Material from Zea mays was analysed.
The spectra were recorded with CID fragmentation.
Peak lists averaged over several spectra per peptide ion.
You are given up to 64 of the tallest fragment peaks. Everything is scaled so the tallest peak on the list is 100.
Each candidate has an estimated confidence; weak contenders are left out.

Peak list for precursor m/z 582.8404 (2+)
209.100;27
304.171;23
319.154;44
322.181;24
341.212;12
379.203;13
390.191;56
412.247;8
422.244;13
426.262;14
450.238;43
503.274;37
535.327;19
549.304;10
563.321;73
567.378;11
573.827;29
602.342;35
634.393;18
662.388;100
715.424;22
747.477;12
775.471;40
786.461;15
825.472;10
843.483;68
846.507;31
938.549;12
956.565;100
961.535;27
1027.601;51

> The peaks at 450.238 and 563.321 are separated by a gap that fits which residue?
With a residue mass of 113.084, leucine or isoleucine (L/I) matches the gap of 113.083.

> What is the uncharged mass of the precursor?
It is 1163.666 Da, since (m/z − 1.00728) × 2 gives that value.

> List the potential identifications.
HALGAIVIAN[Deamidated]GK 99%

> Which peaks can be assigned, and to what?
b2 (209.100); b3-H2O (304.171); y3 (319.154); b3 (322.181); internal GAIV (341.212); b4 (379.203); y4 (390.191); y9++ (422.244); b5 (450.238); y5 (503.274); a6 (535.327); b6 (563.321); precursor-H2O++ (573.827); y6 (602.342); a7 (634.393); b7 (662.388); y7 (715.424); a8 (747.477); b8 (775.471); y8 (786.461); y9 (843.483); b9 (846.507); y10 (956.565); b10 (961.535); y11 (1027.601)

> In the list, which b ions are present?
b2, b3, b4, b5, b6, b7, b8, b9 and b10.

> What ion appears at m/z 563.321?
It is b6 at m/z 563.321: the first 6 residues (HALGAI), charge 1+.

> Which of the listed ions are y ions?
y3, y4, y5, y6, y7, y8, y9, y10 and y11.